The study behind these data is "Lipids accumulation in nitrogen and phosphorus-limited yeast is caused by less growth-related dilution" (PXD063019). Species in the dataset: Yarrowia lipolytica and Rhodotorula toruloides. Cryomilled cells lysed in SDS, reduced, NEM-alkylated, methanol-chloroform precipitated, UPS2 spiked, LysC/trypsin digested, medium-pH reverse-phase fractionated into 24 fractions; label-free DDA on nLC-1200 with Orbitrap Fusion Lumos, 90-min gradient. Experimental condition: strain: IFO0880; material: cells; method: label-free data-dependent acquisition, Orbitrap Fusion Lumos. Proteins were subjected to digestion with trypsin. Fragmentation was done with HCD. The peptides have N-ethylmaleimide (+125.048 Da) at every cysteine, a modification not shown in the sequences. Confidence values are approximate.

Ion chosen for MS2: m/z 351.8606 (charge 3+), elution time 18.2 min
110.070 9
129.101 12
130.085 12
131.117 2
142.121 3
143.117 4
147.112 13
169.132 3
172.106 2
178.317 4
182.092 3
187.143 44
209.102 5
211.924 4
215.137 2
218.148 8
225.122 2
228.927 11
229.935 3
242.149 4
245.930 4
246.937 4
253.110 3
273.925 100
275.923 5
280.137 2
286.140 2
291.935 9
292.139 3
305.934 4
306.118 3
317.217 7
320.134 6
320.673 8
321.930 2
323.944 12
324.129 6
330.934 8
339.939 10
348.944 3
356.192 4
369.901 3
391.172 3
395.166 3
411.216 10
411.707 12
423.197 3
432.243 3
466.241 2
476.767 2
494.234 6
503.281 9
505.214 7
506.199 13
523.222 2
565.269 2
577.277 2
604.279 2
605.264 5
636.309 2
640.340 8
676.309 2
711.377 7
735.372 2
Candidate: TLQAHADVAK - very high
PTMs: none
Calculated monoisotopic mass: 1052.5615 Da
Cleavages seen: 9 of 9
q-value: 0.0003
Precursor neutral mass: 1052.560 Da
Termini: one end was not made by the enzyme
Annotation:
H immonium: 110.070
y1-H2O: 129.101
y1-NH3: 130.085
y1: 147.112
a2: 187.143
b2: 215.137
y2: 218.148
internal-AHA: 280.137
internal-ADV: 286.140
y3: 317.217
y6++: 320.673
internal-HAD: 324.129
y7++: 356.192
internal-AHAD: 395.166
y8-H2O++: 411.216
y8-NH3++: 411.707
internal-HADV: 423.197
y4: 432.243
y9++: 476.767
y5: 503.281
y6: 640.340
y7: 711.377